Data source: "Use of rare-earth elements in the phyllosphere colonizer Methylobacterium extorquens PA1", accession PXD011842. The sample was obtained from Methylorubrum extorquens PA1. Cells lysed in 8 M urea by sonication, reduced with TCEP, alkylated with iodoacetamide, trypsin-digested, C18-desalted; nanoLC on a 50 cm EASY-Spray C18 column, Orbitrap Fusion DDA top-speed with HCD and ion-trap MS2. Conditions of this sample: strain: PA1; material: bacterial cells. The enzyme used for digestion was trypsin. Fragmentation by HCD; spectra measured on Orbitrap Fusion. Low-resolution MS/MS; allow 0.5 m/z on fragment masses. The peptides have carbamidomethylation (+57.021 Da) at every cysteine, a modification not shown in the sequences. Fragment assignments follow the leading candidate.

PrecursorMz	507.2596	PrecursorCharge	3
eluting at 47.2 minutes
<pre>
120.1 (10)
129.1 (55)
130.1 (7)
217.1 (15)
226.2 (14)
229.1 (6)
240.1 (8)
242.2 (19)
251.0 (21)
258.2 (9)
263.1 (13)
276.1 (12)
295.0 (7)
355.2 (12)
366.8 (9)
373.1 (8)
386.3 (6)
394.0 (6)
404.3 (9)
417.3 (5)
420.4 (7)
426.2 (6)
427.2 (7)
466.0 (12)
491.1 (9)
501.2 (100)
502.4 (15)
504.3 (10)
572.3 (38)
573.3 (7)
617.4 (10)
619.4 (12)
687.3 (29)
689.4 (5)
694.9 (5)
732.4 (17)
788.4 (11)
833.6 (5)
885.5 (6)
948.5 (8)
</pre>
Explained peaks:
276.1,y(2) +EK
404.3,y(3) +Q
501.2,y(4) +P
572.3,y(5) +A
788.4,y(7) +TD
242.2,b(2) +LK
504.3,b(4) +FD
617.4,b(5) +L
732.4,b(6) +D
366.8,b(6)^2+
833.6,b(7) +T
417.3,b(7)^2+
948.5,b(8) +D
129.1,y(1)-18
258.2,y(2)-18
885.5,y(8)-18
694.9,y(12)-18^2+
466.0,b(8)-18^2+
687.3,y(6) or b(12)^2+
120.1,imm. F
502.4,y(4) isotope
573.3,y(5) isotope
ID: LKFDLDTDAPQEK, probability 99%
Chemical formula: C67H106N16O24
Calculated mass: 1518.7566 Da
Explained intensity: 70%
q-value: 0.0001
Protein: OsmC family protein (BK022_15310, A0A1S1NZ19)
Taxon: Methylorubrum extorquens
Observed mass: 1518.757 Da
Order not fixed by the main ion series: L1-K2, F3-D4, E12-K13